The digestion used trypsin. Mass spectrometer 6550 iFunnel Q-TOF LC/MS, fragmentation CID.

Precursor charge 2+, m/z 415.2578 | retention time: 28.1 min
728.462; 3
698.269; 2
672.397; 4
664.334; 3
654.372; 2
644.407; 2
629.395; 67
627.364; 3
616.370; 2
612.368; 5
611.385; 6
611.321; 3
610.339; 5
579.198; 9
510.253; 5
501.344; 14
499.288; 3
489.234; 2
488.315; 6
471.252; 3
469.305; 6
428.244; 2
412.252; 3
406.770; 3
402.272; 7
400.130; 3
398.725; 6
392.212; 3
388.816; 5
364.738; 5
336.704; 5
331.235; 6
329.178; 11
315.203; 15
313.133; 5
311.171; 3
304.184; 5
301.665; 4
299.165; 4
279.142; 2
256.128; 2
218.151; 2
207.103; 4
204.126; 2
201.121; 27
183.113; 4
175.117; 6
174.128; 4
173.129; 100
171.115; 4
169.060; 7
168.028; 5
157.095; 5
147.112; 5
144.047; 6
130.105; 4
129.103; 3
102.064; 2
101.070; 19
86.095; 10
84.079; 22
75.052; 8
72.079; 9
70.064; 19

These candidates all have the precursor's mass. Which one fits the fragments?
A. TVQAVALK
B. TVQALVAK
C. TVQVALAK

C - TVQVALAK. b and y ions matched: 10 for A, 10 for B and 14 for C.

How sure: 0.90
Peak assignments: y_1 (147.112); y_2 (218.151); y_3 (331.235); y_4 (402.272); y_5 (501.344); y_6 (629.395); y_6^2 (315.203); y_7 (728.462); y_7^2 (364.738); b_2 (201.121); b_3 (329.178); b_4 (428.244); b_5 (499.288); b_6 (612.368); y_1-18 (129.103); b_2-18 (183.113); b_3-18 (311.171); a_2 (173.129); int(QVAL) (412.252); imm. V (72.079); imm. L/I (86.095); imm. Q (101.070)